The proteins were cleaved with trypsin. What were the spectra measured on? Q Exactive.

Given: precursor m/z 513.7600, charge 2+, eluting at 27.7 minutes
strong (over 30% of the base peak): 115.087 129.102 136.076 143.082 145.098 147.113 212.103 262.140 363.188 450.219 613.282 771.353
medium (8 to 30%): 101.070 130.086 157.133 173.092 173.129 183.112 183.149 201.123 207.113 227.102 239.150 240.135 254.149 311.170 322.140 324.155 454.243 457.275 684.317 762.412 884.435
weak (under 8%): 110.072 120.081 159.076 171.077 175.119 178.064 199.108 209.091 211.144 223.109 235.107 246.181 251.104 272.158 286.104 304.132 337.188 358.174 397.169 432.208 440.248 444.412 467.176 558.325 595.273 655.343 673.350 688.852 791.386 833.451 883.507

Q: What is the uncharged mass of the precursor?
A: 1025.505 Da, found by subtracting 1.00728 from the m/z and multiplying the difference by 2.

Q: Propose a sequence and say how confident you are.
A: AALSAYSTDK (prob. 0.99)

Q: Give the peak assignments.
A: 771.353: y7; 129.102: y1-H2O; 136.076: imm. Y; 115.087: a2; 450.219: y4; 143.082: b2; 147.113: y1; 613.282: y5; 363.188: y3; 262.140: y2; 684.317: y6; 130.086: y1-NH3; 254.149: internal-ALS-H2O; 173.129: internal-LS-CO; 183.112: internal-LS-H2O; 884.435: y8; 207.113: internal-AY-CO; 322.140: internal-SAY; 201.123: internal-LS; 159.076: internal-SA; 272.158: internal-ALS; 251.104: internal-YS; 235.107: internal-AY; 467.176: internal-YSTD; 432.208: y4-H2O; 595.273: y5-H2O; 304.132: internal-SAY-H2O; 223.109: internal-YS-CO
Likely interfering peptide: TAQKPEPIDTPNVK [z=3] - 173.092: b2; 246.181: y2; 457.275: y4; 558.325: y5; 655.343: b6; 673.350: y6